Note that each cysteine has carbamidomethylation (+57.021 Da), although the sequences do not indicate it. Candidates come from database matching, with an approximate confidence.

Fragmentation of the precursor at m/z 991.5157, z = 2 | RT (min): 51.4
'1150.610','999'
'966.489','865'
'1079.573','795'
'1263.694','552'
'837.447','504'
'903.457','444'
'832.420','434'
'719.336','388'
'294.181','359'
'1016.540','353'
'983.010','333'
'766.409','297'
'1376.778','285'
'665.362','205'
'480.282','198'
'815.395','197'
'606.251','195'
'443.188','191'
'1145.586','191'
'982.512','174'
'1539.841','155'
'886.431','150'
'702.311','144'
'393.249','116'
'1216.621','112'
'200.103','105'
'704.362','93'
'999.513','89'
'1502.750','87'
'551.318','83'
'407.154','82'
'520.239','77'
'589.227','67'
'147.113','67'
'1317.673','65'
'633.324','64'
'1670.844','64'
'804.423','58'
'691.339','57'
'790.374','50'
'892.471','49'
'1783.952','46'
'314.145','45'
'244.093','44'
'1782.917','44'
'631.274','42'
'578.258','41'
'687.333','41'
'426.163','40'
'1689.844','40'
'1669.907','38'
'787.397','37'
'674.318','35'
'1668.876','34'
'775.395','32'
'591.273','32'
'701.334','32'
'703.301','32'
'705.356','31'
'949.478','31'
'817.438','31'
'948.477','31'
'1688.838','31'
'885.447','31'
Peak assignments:
147.113  y1
294.181  y2
393.249  y3
480.282  y4
551.318  y5
665.362  y6
766.409  y7
837.447  y8
966.489  y9
1079.573  y10
1150.610  y11
1263.694  y12
1376.778  y13
1539.841  y14
1668.876  y15
1782.917  y16
200.103  b2
314.145  b3
443.188  b4
606.251  b5
719.336  b6
832.420  b7
903.457  b8
1016.540  b9
1145.586  b10
1216.621  b11
1317.673  b12
1502.750  b14
1688.838  b16
948.477  y9-H2O
426.163  b4-NH3
589.227  b5-NH3
702.311  b6-NH3
815.395  b7-NH3
885.447  b8-H2O
886.431  b8-NH3
999.513  b9-NH3
1670.844  b16-H2O
578.258  a5
691.339  a6
804.423  a7
982.512  precursor-H2O 2+
983.010  precursor-NH3 2+
244.093  internal NE
407.154  internal NEY
520.239  internal NEYL
949.478  y9-H2O isotope
1689.844  b16 isotope
Sequence: AQNEYLLALEATNASVFK [99%]
PTMs: none; Precursor mass error: +0.6 ppm; Explained intensity: 94%; Order not shown by the fragments: A1-Q2

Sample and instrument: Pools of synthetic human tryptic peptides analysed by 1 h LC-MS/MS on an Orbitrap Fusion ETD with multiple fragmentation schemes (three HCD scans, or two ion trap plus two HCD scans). The sample: run type: standard. The technique used to fragment the peptides was HCD. No biological sample was used; the peptides were synthesised.